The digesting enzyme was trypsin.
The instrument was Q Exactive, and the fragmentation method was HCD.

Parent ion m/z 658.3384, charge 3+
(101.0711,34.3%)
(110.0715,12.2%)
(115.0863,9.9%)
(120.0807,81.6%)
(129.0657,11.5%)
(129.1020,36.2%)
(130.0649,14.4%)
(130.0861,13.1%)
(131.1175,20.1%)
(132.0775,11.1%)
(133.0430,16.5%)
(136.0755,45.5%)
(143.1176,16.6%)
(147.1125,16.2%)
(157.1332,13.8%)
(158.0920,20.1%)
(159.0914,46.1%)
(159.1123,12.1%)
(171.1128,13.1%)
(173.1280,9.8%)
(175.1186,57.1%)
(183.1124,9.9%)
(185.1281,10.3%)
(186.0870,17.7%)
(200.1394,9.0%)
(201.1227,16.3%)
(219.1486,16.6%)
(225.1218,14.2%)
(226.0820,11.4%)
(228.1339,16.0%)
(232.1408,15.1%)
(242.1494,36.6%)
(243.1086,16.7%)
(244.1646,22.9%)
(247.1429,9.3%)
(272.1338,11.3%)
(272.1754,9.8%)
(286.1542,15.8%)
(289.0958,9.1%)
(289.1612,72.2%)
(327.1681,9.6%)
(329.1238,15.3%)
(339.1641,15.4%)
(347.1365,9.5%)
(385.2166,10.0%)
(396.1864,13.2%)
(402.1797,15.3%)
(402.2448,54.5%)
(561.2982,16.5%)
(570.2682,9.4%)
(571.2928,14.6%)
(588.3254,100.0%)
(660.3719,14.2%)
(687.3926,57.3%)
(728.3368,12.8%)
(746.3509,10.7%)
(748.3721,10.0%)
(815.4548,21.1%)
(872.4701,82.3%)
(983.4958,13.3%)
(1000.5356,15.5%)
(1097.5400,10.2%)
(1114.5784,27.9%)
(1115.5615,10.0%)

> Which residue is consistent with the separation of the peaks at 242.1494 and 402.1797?
Gap: 160.0303 | Match: cysteine (C) with carbamidomethylation | Residue mass: 160.0306

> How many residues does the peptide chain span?
The peptide has 18 residues.

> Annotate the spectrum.
175.1186 [y_1] | 232.1408 [y_2] | 289.1612 [y_3] | 402.2448 [y_4] | 588.3254 [y_5] | 687.3926 [y_6] | 815.4548 [y_7] | 872.4701 [y_8] | 1000.5356 [y_9] | 1114.5784 [y_10] | 242.1494 [b_2] | 402.1797 [b_3] | 746.3509 [b_7] | 158.0920 [y_1-NH3] | 272.1338 [y_3-NH3] | 385.2166 [y_4-NH3] | 571.2928 [y_5-NH3] | 286.1542 [y_5-NH3²⁺] | 983.4958 [y_9-NH3] | 1097.5400 [y_10-NH3] | 225.1218 [b_2-NH3] | 570.2682 [b_5-H2O] | 728.3368 [b_7-H2O] | 143.1176 [internal IG-CO] | 157.1332 [internal AL-CO] | 171.1128 [internal IG] | 185.1281 [internal AL] | 186.0870 [internal QG] | 200.1394 [internal LN-CO] | 228.1339 [internal LN] | 243.1086 [internal NQ] | 289.0958 [internal QC(+57.02)] | 347.1365 [internal C(+57.02)SV] | 101.0711 [Imm-Q] | 133.0430 [Imm-C(cam)] | 159.0914 [Imm-W]

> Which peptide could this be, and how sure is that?
IQC(+57.02)SVSALNQGQVWIGGR
P(correct): 99%

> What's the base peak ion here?
That peak, m/z 588.3254, is y_5: the last 5 residues (WIGGR), charge 1+.

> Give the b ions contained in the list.
b2, b3 and b7.

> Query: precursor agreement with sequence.
The m/z should be 658.3389 in theory, so the error is -0.8 ppm.

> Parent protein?
Bone marrow proteoglycan (PRG2, P13727, Homo sapiens), residues 145 to 162.